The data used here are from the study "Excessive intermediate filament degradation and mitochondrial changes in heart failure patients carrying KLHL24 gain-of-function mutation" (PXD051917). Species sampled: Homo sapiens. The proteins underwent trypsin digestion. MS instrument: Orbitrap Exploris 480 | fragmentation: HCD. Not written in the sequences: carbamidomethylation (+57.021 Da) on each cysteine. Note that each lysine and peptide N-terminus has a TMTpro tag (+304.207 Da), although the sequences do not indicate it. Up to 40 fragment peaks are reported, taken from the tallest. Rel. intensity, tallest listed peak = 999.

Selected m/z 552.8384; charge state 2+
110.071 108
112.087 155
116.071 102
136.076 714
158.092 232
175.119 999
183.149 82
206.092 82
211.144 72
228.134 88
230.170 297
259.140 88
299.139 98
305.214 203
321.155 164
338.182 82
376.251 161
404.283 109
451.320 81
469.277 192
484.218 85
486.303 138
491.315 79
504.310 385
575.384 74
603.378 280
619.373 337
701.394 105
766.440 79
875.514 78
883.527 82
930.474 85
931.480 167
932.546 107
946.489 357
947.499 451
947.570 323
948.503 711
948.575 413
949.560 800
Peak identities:
y1 +R	175.119
y4 +PLT	486.303
y6 +SQ	701.394
b1 +V	404.283
b2 +S	491.315
b3 +Q	619.373
y1-NH3	158.092
y2-NH3	259.140
y4-NH3	469.277
immonium R-NH3	112.087
tag ion	305.214
Putative peptide: VSQPLTR
Confidence: good, 90%
Alternatives: none in contention
Elemental formula: C42[13C]7H86N12[15N]2O14; Monoisotopic mass: 1103.6623 Da; Mass error: -0.1 ppm; Matched intensity: 29%; Bond coverage: 4 of 6; Protein: Sestrin-3 (SESN3, P58005); Protein's organism: Homo sapiens